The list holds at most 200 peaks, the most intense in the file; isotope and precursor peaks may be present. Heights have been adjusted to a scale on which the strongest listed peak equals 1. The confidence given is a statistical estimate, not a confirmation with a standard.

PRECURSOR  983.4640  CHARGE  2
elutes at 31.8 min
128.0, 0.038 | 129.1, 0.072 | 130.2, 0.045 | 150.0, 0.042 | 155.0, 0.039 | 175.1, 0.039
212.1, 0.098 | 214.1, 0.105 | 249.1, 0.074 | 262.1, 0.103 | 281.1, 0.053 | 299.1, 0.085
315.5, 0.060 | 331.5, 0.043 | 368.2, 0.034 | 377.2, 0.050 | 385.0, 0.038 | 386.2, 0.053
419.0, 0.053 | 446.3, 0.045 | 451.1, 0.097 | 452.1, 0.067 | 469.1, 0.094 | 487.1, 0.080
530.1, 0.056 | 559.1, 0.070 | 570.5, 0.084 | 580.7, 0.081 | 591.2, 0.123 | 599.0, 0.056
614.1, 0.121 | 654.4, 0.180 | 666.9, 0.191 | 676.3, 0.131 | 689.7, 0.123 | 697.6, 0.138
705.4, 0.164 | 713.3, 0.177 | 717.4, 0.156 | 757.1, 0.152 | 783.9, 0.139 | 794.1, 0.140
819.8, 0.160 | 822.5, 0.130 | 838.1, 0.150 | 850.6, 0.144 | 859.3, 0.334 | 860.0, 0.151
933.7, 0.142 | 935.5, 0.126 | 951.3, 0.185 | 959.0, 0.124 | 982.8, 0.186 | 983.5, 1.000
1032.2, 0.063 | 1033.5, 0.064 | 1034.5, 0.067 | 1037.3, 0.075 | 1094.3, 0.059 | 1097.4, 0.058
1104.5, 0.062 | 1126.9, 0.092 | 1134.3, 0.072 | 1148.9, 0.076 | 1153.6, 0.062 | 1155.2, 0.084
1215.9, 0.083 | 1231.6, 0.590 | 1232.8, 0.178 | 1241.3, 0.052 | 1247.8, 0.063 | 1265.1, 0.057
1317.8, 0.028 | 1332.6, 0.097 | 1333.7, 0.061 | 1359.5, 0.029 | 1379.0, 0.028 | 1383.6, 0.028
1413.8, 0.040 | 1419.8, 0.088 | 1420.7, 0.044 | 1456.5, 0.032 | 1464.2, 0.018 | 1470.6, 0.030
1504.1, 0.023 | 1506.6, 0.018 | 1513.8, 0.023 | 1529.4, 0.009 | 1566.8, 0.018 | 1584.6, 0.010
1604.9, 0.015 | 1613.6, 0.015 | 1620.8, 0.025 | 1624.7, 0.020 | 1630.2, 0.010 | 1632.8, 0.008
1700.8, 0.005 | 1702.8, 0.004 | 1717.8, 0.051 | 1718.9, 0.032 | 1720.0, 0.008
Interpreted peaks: y(1) +R = 175.1, y(2) +S = 262.1, y(3) +D = 377.2, y(5) +TI = 591.2, y(6) +N = 705.4, y(9) +SQI = 1033.5, y(10) +T = 1134.3, y(11) +P = 1231.6, y(12) +T = 1332.6, y(12)^2+ = 666.9, y(13) +S = 1419.8, y(14) +S = 1506.6, y(15) +N = 1620.8, y(16) +P = 1717.8, y(16)^2+ = 859.3, b(2) +TM[+15.9949] = 249.1, y(16)-NH3 = 1700.8, b(5)-NH3 = 530.1, b(7)-H2O = 717.4, y(11) isotope = 1232.8, y(12) isotope = 1333.7, y(13) isotope = 1420.7, y(16) isotope = 1718.9
Match: TM[+15.9949]PNSSTPTSQINTIDSR (confidence 99%)
Modifications: oxidation on M2
Chemical formula: C78H132N24O33S
Precursor error: +1.3 ppm
Explained intensity: 28%
Backbone bonds with an ion: 13 of 17
Protein match: DNA topoisomerase 2-binding protein 1 (TOPBP1, Q92547)
Residues: 292-309
Observed mass: 1964.913 Da
Order taken from the database: T1-M2, S10-I12, T14-I15

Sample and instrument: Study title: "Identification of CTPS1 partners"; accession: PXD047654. Sample: Homo sapiens. Recorded for this sample: strain: HEK293T; material: cells; extract: GFP-Trap immunoprecipitate, on-bead tryptic digest. Digestion of the proteins employed trypsin. The peptide ions were fragmented by HCD; the mass spectrometer was Orbitrap Fusion. Expect fragment mass errors of up to 0.5 m/z.